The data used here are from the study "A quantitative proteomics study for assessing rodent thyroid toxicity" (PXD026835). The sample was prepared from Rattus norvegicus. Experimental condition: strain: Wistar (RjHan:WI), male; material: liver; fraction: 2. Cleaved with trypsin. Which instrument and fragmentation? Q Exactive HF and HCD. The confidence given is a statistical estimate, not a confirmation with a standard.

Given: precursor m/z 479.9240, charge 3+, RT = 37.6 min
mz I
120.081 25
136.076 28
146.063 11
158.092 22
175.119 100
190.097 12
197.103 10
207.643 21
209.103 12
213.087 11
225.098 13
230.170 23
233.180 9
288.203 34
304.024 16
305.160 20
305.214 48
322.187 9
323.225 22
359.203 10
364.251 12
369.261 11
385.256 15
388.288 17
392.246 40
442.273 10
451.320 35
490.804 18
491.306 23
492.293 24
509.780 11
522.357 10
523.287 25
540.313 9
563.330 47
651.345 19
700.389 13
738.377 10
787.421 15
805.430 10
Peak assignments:
- y1 +R, 175.119
- y2 +F, 322.187
- y4 +AV, 492.293
- y5 +A, 563.330
- y6 +H, 700.389
- y7 +S, 787.421
- b1 +(+304.21)-S, 392.246
- b2 +M, 523.287
- b3 +Q, 651.345
- b4 +S, 738.377
- y1-NH3, 158.092
- y2-NH3, 305.160
- a1, 364.251
- int SH-CO, 197.103
- int HA, 209.103
- int SH, 225.098
- imm(F), 120.081
- cleaved tag, 305.214
Plausible peptides:
1. (+304.21)-SMQSHAAVFR - confident
Modifications: a TMTpro tag on the N-terminus
Molecular formula: C56[13C]7H101N17[15N]2O17S
Monoisotopic mass: 1436.7519 Da
Mass error: -1.2 ppm
Explained intensity: 56%
Bonds covered: 8 of 9
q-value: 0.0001
Source protein: Succinate dehydrogenase [ubiquinone] flavoprotein subunit, mitochondrial (Sdha, Q920L2)
Location: 510-519